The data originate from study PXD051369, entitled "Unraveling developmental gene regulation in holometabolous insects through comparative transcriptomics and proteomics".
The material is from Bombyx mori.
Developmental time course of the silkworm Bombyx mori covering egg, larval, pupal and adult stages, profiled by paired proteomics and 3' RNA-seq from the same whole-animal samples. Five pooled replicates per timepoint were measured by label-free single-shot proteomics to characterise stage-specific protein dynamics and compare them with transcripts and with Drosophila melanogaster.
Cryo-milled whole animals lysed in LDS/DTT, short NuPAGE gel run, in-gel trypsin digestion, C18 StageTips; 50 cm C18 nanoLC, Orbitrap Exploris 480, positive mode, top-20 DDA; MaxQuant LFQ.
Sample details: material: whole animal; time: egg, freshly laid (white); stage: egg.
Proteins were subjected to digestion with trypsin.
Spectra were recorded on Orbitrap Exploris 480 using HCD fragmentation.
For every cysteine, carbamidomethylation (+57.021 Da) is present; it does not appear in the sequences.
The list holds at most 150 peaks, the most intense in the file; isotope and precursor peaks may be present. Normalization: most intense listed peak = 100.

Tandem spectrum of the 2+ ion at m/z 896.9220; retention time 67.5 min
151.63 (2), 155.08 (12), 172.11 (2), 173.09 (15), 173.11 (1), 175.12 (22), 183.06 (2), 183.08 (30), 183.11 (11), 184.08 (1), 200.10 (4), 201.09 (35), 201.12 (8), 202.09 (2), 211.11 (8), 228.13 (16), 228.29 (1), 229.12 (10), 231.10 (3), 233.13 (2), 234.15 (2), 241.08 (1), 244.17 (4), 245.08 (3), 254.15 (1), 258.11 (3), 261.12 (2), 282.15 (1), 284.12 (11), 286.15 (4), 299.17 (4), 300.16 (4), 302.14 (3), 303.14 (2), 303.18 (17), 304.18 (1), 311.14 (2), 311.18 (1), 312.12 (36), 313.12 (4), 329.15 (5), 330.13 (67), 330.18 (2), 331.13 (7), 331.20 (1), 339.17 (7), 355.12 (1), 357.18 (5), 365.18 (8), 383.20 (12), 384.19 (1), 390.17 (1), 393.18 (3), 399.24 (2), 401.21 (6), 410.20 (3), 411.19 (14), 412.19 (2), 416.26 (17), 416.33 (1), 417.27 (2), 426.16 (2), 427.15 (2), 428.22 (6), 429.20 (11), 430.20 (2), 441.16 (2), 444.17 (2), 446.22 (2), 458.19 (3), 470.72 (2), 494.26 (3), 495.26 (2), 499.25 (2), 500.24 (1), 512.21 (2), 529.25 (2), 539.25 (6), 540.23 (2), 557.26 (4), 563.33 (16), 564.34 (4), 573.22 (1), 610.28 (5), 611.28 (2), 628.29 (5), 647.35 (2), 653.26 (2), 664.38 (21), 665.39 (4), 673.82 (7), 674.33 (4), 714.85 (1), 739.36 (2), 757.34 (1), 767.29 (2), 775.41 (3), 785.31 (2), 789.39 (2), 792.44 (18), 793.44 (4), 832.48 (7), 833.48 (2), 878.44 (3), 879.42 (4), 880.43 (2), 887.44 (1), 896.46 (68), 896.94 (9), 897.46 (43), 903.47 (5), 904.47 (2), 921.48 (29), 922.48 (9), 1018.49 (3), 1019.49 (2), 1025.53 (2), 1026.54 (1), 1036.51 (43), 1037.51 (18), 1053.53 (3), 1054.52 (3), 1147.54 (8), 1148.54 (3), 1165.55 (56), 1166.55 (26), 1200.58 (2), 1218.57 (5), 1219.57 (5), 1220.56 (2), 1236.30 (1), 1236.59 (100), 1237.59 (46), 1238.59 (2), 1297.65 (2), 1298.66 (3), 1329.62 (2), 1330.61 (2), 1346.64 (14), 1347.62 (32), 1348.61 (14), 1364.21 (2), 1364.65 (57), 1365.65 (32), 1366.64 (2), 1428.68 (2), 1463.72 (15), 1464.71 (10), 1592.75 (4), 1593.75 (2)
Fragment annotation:
mz,ion
175.12,y1 +R
303.18,y2 +Q
416.26,y3 +L
563.33,y4 +F
664.38,y5 +T
792.44,y6 +Q
921.48,y7 +E
1036.51,y8 +D
1165.55,y9 +E
1236.59,y10 +A
1364.65,y11 +Q
1463.72,y12 +V
1592.75,y13 +E
201.09,b2 +EA
330.13,b3 +E
429.20,b4 +V
557.26,b5 +Q
628.29,b6 +A
757.34,b7 +E
286.15,y2-NH3
399.24,y3-NH3
647.35,y5-NH3
775.41,y6-NH3
903.47,y7-H2O
1018.49,y8-H2O
1147.54,y9-H2O
1218.57,y10-H2O
1346.64,y11-H2O
1347.62,y11-NH3
673.82,y11-H2O++
183.08,b2-H2O
312.12,b3-H2O
411.19,b4-H2O
539.25,b5-H2O
540.23,b5-NH3
610.28,b6-H2O
173.09,a2
302.14,a3
172.11,internal-QA-CO
200.10,internal-QA
201.12,internal-EV-CO
211.11,internal-EV-H2O
228.13,internal-VQ
229.12,internal-EV
245.08,internal-ED
258.11,internal-EQ
282.15,internal-AEV-H2O
299.17,internal-VQA
300.16,internal-AEV
311.14,internal-QAE-H2O
329.15,internal-QAE
339.17,internal-EVQ-H2O
357.18,internal-EVQ
428.22,internal-AEVQ
444.17,internal-QAED
184.08,b2-H2O M+1
202.09,b2 M+1
304.18,y2 M+1
313.12,b3-H2O M+1
331.13,b3 M+1
412.19,b4-H2O M+1
417.27,y3 M+1
430.20,b4 M+1
564.34,y4 M+1
793.44,y6 M+1
922.48,y7 M+1
1019.49,y8-H2O M+1
1037.51,y8 M+1
1148.54,y9-H2O M+1
1166.55,y9 M+1
1219.57,y10-H2O M+1
1237.59,y10 M+1
1238.59,y10 M+2
1365.65,y11 M+1
1366.64,y11 M+2
1464.71,y12 M+1
1593.75,y13 M+1
Peptide call: EAEVQAEDEQTFLQR [secure, 99%]
Modifications: none | Molecular formula: C75H117N21O30 | Monoisotopic mass: 1791.8275 Da | Explained intensity: 76% | Cleavages seen: 13 of 14 | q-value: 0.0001 | From protein: Dynein light intermediate chain (A0A8R2MBB8) | Species: Bombyx mori | Observed mass: 1791.829 Da | Order not fixed by the main ion series: E1-A2